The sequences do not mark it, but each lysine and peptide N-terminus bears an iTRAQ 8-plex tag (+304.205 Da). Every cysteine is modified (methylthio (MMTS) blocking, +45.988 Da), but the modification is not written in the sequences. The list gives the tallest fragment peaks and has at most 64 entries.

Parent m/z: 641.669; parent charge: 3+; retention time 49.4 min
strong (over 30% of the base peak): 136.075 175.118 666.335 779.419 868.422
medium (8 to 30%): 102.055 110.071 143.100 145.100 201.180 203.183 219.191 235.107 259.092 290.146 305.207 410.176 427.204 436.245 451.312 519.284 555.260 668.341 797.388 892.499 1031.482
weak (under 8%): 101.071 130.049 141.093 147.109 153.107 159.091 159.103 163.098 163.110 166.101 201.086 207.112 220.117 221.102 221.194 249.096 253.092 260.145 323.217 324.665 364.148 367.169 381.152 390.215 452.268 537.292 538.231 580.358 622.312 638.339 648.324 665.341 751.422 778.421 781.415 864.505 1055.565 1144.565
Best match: MTELLYAELQHDR (prob. 0.99)
Calculated monoisotopic mass: 1921.9875 Da; Bond coverage: 12 of 12; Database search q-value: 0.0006; Measured neutral mass: 1921.985 Da; Residues the ladder does not order: none
Annotation: immonium Y = 136.075 | b3 = 666.335 | b4 = 779.419 | y1 = 175.118 | y7 = 868.422 | y5 = 668.341 | y8 = 1031.482 | b1 = 436.245 | b5 = 892.499 | immonium H = 110.071 | y4 = 555.260 | y6 = 797.388 | immonium E = 102.055 | y3 = 427.204 | b2-H2O = 519.284 | internal-YA = 235.107 | whole tag = 305.207 | y2 = 290.146 | y3-NH3 = 410.176 | internal-YA-CO = 207.112 | y9 = 1144.565 | b2 = 537.292 | a4 = 751.422 | b3-H2O = 648.324 | a3 = 638.339 | internal-YAE = 364.148 | internal-AE = 201.086 | b6 = 1055.565 | immonium Q = 101.071 | y4-NH3 = 538.231 | a5 = 864.505 | internal-HD = 253.092

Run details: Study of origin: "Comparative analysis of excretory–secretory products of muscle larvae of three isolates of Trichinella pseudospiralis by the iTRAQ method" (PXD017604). Species of origin: Trichinella pseudospiralis. The sample: material: excretory-secretory products of muscle larvae; time: muscle larva stage; isolates mixed: USA, Australia, Russia (2 channels each). The digest was prepared with trypsin. These spectra were measured on Q Exactive.